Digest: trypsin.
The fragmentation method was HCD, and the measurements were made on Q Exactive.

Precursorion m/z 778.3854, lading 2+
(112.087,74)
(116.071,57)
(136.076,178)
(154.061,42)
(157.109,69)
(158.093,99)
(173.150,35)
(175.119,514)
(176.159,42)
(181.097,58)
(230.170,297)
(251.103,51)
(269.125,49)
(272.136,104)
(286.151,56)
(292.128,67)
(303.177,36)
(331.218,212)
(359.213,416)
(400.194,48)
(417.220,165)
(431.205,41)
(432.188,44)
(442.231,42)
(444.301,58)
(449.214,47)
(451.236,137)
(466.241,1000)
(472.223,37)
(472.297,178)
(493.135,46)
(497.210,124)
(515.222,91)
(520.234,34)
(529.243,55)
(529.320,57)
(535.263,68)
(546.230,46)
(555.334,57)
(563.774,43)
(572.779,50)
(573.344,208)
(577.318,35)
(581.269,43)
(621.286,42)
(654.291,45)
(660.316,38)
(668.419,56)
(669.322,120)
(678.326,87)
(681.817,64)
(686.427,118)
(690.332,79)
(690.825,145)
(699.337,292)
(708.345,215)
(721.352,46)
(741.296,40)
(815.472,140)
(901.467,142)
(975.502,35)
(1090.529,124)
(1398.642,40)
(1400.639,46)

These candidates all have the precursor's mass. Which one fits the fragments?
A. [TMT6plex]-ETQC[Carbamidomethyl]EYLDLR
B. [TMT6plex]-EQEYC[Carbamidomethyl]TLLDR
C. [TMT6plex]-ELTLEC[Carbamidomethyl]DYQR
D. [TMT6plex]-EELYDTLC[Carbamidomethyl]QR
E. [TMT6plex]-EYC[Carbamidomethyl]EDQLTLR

Choose C, [TMT6plex]-ELTLEC[Carbamidomethyl]DYQR. Matched b and y ions per candidate: 2 for A, 3 for B, 12 for C, 3 for D and 2 for E.

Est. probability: 0.99
Assignments:
112.09	R-NH3 immonium
136.08	Y immonium
157.11	y1-H2O
158.09	y1-NH3
175.12	y1
230.17	whole tag
286.15	y2-NH3
292.13	internal YQ
303.18	y2
331.22	a1
359.21	b1
444.30	a2
449.21	y3-NH3
466.24	y3
472.30	b2
555.33	b3-H2O
573.34	b3
581.27	y4
668.42	b4-H2O
686.43	b4
741.30	y5
815.47	b5
975.50	b6
1090.53	b7